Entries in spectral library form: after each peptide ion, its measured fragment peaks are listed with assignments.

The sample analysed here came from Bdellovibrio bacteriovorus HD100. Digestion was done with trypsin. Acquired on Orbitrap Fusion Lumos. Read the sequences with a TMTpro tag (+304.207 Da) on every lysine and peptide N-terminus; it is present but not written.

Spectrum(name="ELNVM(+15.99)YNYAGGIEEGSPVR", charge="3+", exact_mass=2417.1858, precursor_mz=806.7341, msms=[
    (136.0755,232,"immonium Y"),
    (175.1177,138,"y1"),
    (186.3249,95),
    (226.8215,999),
    (226.8331,87),
    (250.1188,92),
    (371.2395,139,"y3"),
    (380.7284,232),
    (434.2572,133,"b1"),
    (445.7348,121),
    (451.3195,146),
    (454.2471,195),
    (497.8111,93),
    (515.2924,160,"y5"),
    (539.6193,98),
    (547.3414,175,"b2"),
    (560.8030,77),
    (567.4658,83),
    (585.0607,76),
    (642.3338,134),
    (644.3334,156,"y6"),
    (661.3829,965,"b3"),
    (674.3308,147),
    (707.4145,144),
    (732.4579,111,"a4"),
    (760.4526,568,"b4"),
    (762.5048,88),
    (767.5134,82),
    (773.3732,285,"y7"),
    (896.7953,102),
    (907.4888,398,"b5"),
    (943.4867,140,"y9"),
    (951.4960,85),
    (1000.5035,778,"y10"),
    (1048.5358,98),
    (1071.5366,561,"y11"),
    (1133.1766,82),
    (1133.6354,84),
    (1156.6300,106),
    (1234.6001,222,"y12"),
    (1348.6438,165,"y13"),
    (1354.0656,100),
    (2341.8000,101)
])
Confidence in the match: 99%

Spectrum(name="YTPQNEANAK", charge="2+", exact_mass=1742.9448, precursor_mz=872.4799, msms=[
    (218.8232,113),
    (226.8115,326),
    (226.8275,999),
    (230.1705,117),
    (233.1785,91),
    (243.3716,102),
    (305.2146,206,"cleaved tag"),
    (315.3610,90),
    (326.0747,98),
    (356.0693,85),
    (368.3911,87),
    (370.8498,106),
    (440.2818,183,"a1"),
    (451.3206,420,"y1"),
    (455.3637,88),
    (468.2788,677,"b1"),
    (476.9879,103),
    (506.5229,87),
    (522.3572,383,"y2"),
    (535.2331,284),
    (541.3299,164,"a2"),
    (569.3265,898,"b2"),
    (588.3205,140,"y8 2+"),
    (636.4014,430,"y3"),
    (654.2855,126,"internal-PQNEAN"),
    (707.4388,278,"y4"),
    (745.3281,128),
    (759.3406,172),
    (794.4379,249,"b4"),
    (836.4783,232,"y5"),
    (863.4761,147,"precursor-H2O 2+"),
    (908.4716,162),
    (950.5252,128,"y6"),
    (1037.5203,158,"b6"),
    (1112.2661,93),
    (1126.4089,95),
    (1140.6097,112),
    (1155.8862,102),
    (1175.6362,910,"y8"),
    (1276.6860,282,"y9"),
    (1439.7397,104),
    (1565.7981,141),
    (1582.8184,635),
    (1585.8094,254),
    (1587.8396,322),
    (1588.8376,358)
])
Confidence in the match: 99%

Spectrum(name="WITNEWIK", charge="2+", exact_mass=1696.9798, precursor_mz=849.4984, msms=[
    (226.8184,680),
    (226.8337,70),
    (230.1697,155),
    (232.1766,47),
    (233.1814,76),
    (249.0886,29),
    (263.0694,28),
    (265.6662,35),
    (282.2989,25),
    (305.2143,239,"cleaved tag"),
    (325.2040,112),
    (339.2003,226),
    (345.1410,30,"internal-TNE"),
    (352.2302,34),
    (388.2894,80),
    (388.7344,469),
    (390.3031,37),
    (418.2984,95),
    (424.2529,297),
    (433.2725,414),
    (450.3205,40),
    (451.3200,999,"y1"),
    (458.7642,79),
    (463.2992,192,"a1"),
    (491.2946,486,"b1"),
    (500.2815,122),
    (509.2873,95),
    (564.4041,492,"y2"),
    (565.8324,89),
    (576.3812,52,"a2"),
    (577.8617,38),
    (604.3784,315,"b2"),
    (604.8722,39),
    (644.3060,33),
    (675.4352,72),
    (677.3915,270),
    (692.4651,92),
    (702.4476,91),
    (705.4255,134,"b3"),
    (748.4659,43),
    (750.4821,293,"y3"),
    (776.4611,240),
    (791.4761,40,"a4"),
    (802.5179,56),
    (807.4891,129),
    (819.4691,177,"b4"),
    (840.4909,50,"precursor-H2O 2+"),
    (840.9866,94,"precursor-NH3 2+"),
    (847.4991,159),
    (879.5254,123,"y4"),
    (890.5287,71),
    (915.6060,29),
    (916.5176,60),
    (920.5234,90),
    (947.5428,34),
    (948.5134,442,"b5"),
    (954.5245,38),
    (990.5872,30),
    (991.5727,67),
    (993.5770,104,"y5"),
    (1017.5704,154),
    (1035.5782,47),
    (1093.6321,42),
    (1094.6160,229,"y6"),
    (1106.6018,85,"a6"),
    (1134.5875,249,"b6"),
    (1148.6743,35),
    (1149.6515,34),
    (1177.6763,32),
    (1178.1622,30),
    (1207.7012,106,"y7"),
    (1220.6816,87),
    (1247.6724,238,"b7"),
    (1465.8274,40),
    (1468.8241,44),
    (1519.8239,57),
    (1536.8539,454),
    (1541.8666,147),
    (1542.8707,207)
])
Confidence in the match: 99%

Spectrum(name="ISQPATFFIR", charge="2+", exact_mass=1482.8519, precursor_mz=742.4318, msms=[
    (204.8277,21),
    (226.8110,79),
    (226.8272,222),
    (230.1694,42),
    (232.1757,26),
    (252.1337,62,"internal-PAT-H2O"),
    (270.1444,42,"internal-PAT"),
    (271.1752,37,"y2-NH3"),
    (299.0604,30),
    (305.2142,130,"cleaved tag"),
    (308.1917,25),
    (324.2282,23),
    (345.9001,23),
    (356.1480,23),
    (362.4562,23),
    (365.7220,32),
    (387.7451,28),
    (390.3044,111,"a1"),
    (415.3699,22),
    (417.2133,28,"internal-PATF"),
    (418.2437,33,"y3-NH3"),
    (418.2980,229,"b1"),
    (427.9458,23),
    (435.2702,32,"y3"),
    (442.7604,60),
    (451.3173,44),
    (451.7653,80),
    (477.3809,24),
    (505.3299,44,"b2"),
    (516.2911,25),
    (520.2986,22),
    (522.3537,33),
    (564.2809,42,"internal-PATFF"),
    (565.3105,27,"y4-NH3"),
    (582.3376,37,"y4"),
    (605.3925,38,"a3"),
    (614.2915,22),
    (615.3768,43,"b3-H2O"),
    (633.3866,273,"b3"),
    (683.3878,43,"y5"),
    (712.4246,26,"b4-H2O"),
    (761.3671,24),
    (791.4434,42),
    (801.4741,60,"b5"),
    (834.4445,47,"y7-NH3"),
    (851.4753,261,"y7"),
    (884.5159,61,"b6-H2O"),
    (902.5232,61,"b6"),
    (962.5118,26,"y8-NH3"),
    (979.5319,67,"y8"),
    (1048.5836,23),
    (1049.5920,49,"b7"),
    (1066.5658,341,"y9"),
    (1156.0974,28),
    (1179.6448,50),
    (1196.6561,55,"b8"),
    (1226.6047,22),
    (1251.6815,80),
    (1254.6968,74),
    (1278.6881,33),
    (1305.6976,138),
    (1322.7217,999),
    (1327.7380,376),
    (1328.7396,488),
    (1329.7393,526)
])
Confidence in the match: 99%